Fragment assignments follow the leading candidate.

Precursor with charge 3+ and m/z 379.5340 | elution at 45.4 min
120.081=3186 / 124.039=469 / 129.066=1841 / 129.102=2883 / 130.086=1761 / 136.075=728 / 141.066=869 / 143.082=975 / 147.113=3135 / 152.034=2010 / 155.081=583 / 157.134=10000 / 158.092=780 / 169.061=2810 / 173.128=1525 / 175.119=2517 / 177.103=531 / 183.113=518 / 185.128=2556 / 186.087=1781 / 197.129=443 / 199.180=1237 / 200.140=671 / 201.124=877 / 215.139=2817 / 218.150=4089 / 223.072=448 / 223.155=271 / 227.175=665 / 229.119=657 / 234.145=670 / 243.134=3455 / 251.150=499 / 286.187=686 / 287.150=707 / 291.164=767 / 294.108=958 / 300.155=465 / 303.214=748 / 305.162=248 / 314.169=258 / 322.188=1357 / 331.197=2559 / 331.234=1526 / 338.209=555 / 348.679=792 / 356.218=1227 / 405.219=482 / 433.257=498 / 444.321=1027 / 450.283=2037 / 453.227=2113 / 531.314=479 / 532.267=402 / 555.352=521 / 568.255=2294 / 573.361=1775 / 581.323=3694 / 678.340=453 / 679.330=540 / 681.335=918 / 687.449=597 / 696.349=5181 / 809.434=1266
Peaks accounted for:
  147.113 y1 +K
  303.214 y2 +R
  450.283 y3 +F
  581.323 y4 +M
  291.164 y4 2+
  696.349 y5 +D
  348.679 y5 2+
  809.434 y6 +L
  405.219 y6 2+
  186.087 b2 +GQ
  129.102 y1-H2O
  130.086 y1-NH3
  286.187 y2-NH3
  433.257 y3-NH3
  678.340 y5-H2O
  169.061 b2-NH3
  158.092 a2
  300.155 internal ALD
  120.081 F immonium
Possible sequences: {"GQAALDMFRK": "very strong, 99%"}
Formula: C49H81N15O14S
Theoretical neutral mass: 1135.5808 Da
Mass error: -0.6 ppm
Matched intensity: 35%
Bond coverage: 7 of 9
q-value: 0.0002
Source protein: Lipoprotein (TDE_1190, Q73NG3)
Position in protein: 110-119
Precursor neutral mass: 1135.580 Da
Order taken from the database: G1-Q2

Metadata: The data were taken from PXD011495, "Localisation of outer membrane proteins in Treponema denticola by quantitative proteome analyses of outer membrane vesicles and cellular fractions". The sample was prepared from Treponema denticola ATCC 35405. Sample conditions: strain: ATCC 35405. Proteins were cut into peptides with trypsin. Instrument = Q Exactive.